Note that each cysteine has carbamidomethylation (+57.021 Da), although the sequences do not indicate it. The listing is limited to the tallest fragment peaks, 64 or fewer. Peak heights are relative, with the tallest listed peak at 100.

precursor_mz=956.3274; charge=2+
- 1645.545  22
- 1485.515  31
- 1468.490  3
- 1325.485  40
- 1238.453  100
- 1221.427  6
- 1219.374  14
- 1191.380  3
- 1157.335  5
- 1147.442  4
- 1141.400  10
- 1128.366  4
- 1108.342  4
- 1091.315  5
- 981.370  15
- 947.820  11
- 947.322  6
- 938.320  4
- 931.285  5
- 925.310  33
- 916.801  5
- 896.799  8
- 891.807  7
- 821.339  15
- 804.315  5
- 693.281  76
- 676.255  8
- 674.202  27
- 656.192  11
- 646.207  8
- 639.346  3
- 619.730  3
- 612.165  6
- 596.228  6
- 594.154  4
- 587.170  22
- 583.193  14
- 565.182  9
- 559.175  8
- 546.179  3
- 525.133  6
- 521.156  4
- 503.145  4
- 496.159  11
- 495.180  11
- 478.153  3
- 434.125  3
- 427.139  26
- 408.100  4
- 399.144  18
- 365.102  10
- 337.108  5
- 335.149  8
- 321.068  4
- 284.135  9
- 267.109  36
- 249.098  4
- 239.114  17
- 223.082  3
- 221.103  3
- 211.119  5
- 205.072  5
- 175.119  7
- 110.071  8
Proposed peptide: [Formyl]-THCCSPCCQPTCCR (80%); else T[Formyl]HCCSPCCQPTCCR (5%)
Same sequence; the site is what is uncertain.
Matched peaks under the best match: imm. H 110.071, y1+ 175.119, a2+ 239.114, b2-H2O+ 249.098, b2+ 267.109, int(CC) 321.068, y2+ 335.149, a3+ 399.144, int(CCS) 408.100, b3+ 427.139, y3-NH3+ 478.153, y3+ 495.180, int(PCCQ) 546.179, a4+ 559.175, b4+ 587.170, y4+ 596.228, y9++ 619.730, a5+ 646.207, b5-H2O+ 656.192, b5+ 674.202, y5-NH3+ 676.255, y5+ 693.281, y6-NH3+ 804.315, y6+ 821.339, y13++ 891.807, b7+ 931.285, p-H2O++ 947.322, p-NH3++ 947.820, y7+ 981.370, b8+ 1091.315, y8+ 1141.400, a9+ 1191.380, b9+ 1219.374, y9-NH3+ 1221.427, y9+ 1238.453, y10+ 1325.485, y11-NH3+ 1468.490, y11+ 1485.515, y12+ 1645.545

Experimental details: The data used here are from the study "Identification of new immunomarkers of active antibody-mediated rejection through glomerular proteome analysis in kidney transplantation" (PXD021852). The sample was sourced from Homo sapiens. Experimental condition: material: laser-microdissected glomeruli from FFPE kidney allograft biopsy. Proteolytic enzyme: trypsin. Acquired on Orbitrap Fusion Lumos.